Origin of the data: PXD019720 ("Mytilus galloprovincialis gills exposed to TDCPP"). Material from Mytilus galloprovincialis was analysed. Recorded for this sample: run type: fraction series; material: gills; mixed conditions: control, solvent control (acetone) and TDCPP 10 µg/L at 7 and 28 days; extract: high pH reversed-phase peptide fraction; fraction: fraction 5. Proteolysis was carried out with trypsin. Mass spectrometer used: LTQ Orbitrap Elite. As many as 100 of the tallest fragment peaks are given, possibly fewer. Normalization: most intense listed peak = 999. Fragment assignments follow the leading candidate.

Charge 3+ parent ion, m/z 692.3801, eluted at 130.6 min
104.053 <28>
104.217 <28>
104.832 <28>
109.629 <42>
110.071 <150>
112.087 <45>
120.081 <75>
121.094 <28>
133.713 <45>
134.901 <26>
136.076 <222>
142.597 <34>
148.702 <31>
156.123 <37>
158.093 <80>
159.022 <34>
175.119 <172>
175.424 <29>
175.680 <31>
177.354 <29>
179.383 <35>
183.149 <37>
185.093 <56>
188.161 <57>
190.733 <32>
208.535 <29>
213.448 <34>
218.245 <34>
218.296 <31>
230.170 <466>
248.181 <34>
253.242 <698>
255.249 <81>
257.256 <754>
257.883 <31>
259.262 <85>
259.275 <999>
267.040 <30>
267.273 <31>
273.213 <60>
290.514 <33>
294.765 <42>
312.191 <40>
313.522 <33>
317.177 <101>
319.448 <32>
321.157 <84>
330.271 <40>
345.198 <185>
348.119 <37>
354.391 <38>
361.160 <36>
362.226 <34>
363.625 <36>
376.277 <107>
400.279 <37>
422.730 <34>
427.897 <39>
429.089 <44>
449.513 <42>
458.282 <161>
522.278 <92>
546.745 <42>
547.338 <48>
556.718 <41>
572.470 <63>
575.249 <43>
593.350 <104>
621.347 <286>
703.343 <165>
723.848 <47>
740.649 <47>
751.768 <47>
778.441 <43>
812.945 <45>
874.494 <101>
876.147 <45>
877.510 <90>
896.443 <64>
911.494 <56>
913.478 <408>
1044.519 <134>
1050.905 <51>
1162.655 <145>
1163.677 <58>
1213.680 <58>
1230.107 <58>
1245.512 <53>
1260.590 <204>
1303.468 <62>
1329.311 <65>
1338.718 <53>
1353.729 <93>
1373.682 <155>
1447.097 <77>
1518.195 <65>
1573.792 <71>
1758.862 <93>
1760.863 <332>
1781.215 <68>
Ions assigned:
175.119  y1
703.343  y5
913.478  y7
1044.519  y8
1260.590  y10
1373.682  y11
345.198  b1
1162.655  b6
158.093  y1-NH3
321.157  y2-NH3
621.347  b7-H2O^2
312.191  int PLT
104.053  imm(M)
112.087  imm(R-NH3)
136.076  imm(Y)
230.170  whole tag
Leading candidate: [+229.1629]-DK[+229.1629]LSEMPLTTYYR
Certainty: confident
Elemental formula: C88[13C]8H153N19[15N]2O27S | Error: +0.5 ppm | Backbone bonds with an ion: 7 of 12 | Protein match: UDP-glucose:glycoprotein glucosyltransferase (MGAL_10B055210, A0A8B6CDP2) | Taxon: Mytilus galloprovincialis | Measured neutral mass: 2074.118 Da | Residues the ladder does not order: S4-E5, P7-L8, T9-Y12